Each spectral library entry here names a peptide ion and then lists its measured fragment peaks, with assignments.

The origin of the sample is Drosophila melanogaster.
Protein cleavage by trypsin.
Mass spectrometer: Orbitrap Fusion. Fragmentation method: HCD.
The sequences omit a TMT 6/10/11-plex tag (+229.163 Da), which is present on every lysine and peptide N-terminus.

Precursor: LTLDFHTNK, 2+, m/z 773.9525
(120.081,2) "imm. F"
(155.126,1)
(156.123,3)
(156.129,2)
(157.133,2)
(158.136,3)
(159.133,2)
(173.150,4)
(175.119,7)
(175.156,3)
(176.160,5)
(186.153,4)
(188.160,6)
(229.167,4)
(230.170,100) "intact tag"
(241.082,2)
(248.180,7)
(259.092,2)
(273.212,3)
(285.134,2) "int. FH"
(287.087,2)
(288.203,2)
(301.243,3)
(313.243,2)
(315.259,17) "a1"
(328.234,2)
(329.238,3)
(330.059,3)
(330.165,2) "int. TLD"
(330.270,2)
(343.254,22) "b1"
(345.196,2)
(358.228,2)
(359.212,2)
(363.180,2)
(364.715,2) "y4 2+"
(376.275,30) "y1"
(400.275,5)
(416.130,2)
(416.306,3) "a2"
(426.290,2) "b2-H2O"
(433.296,2)
(441.318,2)
(444.301,19) "b2"
(447.312,2)
(465.176,3)
(473.292,3) "y2-NH3"
(489.359,2)
(490.318,21) "y2"
(504.334,2)
(529.391,4) "a3"
(539.375,2) "b3-H2O"
(547.340,2)
(554.404,2)
(557.386,7) "b3"
(557.849,2)
(573.355,2) "y3-H2O"
(575.371,2)
(586.297,2)
(591.366,31) "y3"
(600.427,2)
(614.293,2)
(628.385,2)
(672.412,65) "b4"
(710.413,3) "y4-H2O"
(710.868,2)
(713.475,2)
(718.365,2)
(720.374,2)
(728.425,20) "y4"
(751.940,4)
(764.947,7) "p-H2O 2+"
(765.448,8) "p-H2O 2+ M+1"
(791.486,6) "a5"
(819.481,20) "b5"
(857.482,4) "y5-H2O"
(858.474,2) "y5-NH3"
(875.493,26) "y5"
(878.411,2)
(928.545,7) "a6"
(956.539,14) "b6"
(990.520,11) "y6"
(1013.552,2)
(1029.591,2) "a7"
(1039.577,2) "b7-H2O"
(1057.589,4) "b7"
(1103.603,6) "y7"
(1171.628,4) "b8"
(1172.614,4)
(1189.640,4)
(1204.651,10) "y8"
(1317.736,4)
(1370.759,2)
(1371.759,4)
(1373.768,5)
(1388.771,7)
(1389.773,14)
(1391.779,17)
(1392.632,2)
(1393.670,2)
Reliability: almost certain, 99%

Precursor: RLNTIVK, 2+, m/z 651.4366
(120.081,3)
(136.076,10)
(158.092,4)
(158.136,3)
(173.149,4)
(175.119,26)
(176.160,5)
(186.153,3)
(188.159,7)
(206.092,3)
(223.074,3)
(230.170,62) "intact tag"
(248.180,13)
(273.212,6)
(288.203,9)
(315.259,3)
(321.155,7)
(338.182,3)
(340.150,3)
(341.249,2)
(343.254,5)
(344.249,17)
(345.197,16)
(369.244,7)
(376.275,36) "y1"
(386.271,16) "b1"
(414.291,3)
(445.261,3)
(475.343,13) "y2"
(482.328,3) "b2-NH3"
(486.286,5)
(516.382,4)
(517.245,20)
(563.860,3)
(564.362,5)
(572.874,4)
(573.375,4)
(574.379,4)
(588.355,5)
(588.428,5) "y3"
(596.372,4) "b3-NH3"
(599.372,5)
(613.398,3) "b3"
(621.411,3)
(629.422,6)
(629.924,9)
(630.927,10)
(634.910,2)
(637.314,8)
(640.287,3)
(642.432,3) "p-H2O 2+"
(642.923,57) "p-NH3 2+"
(643.361,3)
(643.425,100)
(655.324,4)
(657.377,4)
(669.425,3)
(670.405,3)
(689.474,4) "y4"
(697.417,8) "b4-NH3"
(721.334,9)
(722.402,3)
(750.397,3)
(756.443,3)
(784.450,3)
(785.456,4)
(787.355,33)
(799.535,4) "a5"
(803.518,6) "y5"
(807.382,6)
(810.502,7) "b5-NH3"
(827.527,4) "b5"
(835.378,26)
(856.491,3)
(861.392,4)
(898.602,7) "a6"
(909.571,6) "b6-NH3"
(916.603,10) "y6"
(917.606,10) "y6 M+1"
(926.598,7) "b6"
(938.423,5)
(944.608,10)
(959.403,26)
(966.417,7)
(1056.677,3)
(1072.702,5)
(1073.512,4)
(1073.706,8)
(1074.429,5)
(1100.713,3)
(1102.717,4)
(1126.714,8)
(1127.714,21)
(1128.440,3)
(1129.719,17)
(1143.740,16)
(1144.740,58)
(1145.466,7)
(1146.465,15)
(1148.475,6)
Reliability: almost certain, 99%